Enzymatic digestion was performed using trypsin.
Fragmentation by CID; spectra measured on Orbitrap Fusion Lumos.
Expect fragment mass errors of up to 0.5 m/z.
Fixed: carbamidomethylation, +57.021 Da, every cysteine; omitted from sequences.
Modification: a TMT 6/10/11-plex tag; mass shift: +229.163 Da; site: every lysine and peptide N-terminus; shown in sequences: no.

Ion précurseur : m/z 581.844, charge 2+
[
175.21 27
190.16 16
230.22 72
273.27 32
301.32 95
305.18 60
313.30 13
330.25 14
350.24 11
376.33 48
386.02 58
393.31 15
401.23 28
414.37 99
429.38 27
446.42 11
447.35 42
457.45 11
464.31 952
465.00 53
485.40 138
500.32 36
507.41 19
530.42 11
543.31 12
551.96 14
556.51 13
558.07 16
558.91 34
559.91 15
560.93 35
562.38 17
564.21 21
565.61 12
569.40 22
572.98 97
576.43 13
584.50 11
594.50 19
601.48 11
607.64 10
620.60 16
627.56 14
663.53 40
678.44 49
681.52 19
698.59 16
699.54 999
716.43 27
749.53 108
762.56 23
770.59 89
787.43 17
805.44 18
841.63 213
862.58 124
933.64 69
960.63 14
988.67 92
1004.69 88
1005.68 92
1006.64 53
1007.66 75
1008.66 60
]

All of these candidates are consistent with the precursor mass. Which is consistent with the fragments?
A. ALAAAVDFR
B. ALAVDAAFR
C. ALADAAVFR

Candidate B.

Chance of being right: 0.99
Matched peaks:
699.54 b5
464.31 y4
841.63 b7
485.40 b3
862.58 y8
749.53 y7
414.37 b2
572.98 precursor-H2O++
301.32 b1
988.67 b8
770.59 b6
305.18 y2-NH3
678.44 y6
376.33 y3-NH3
447.35 y4-NH3
273.27 a1
175.21 y1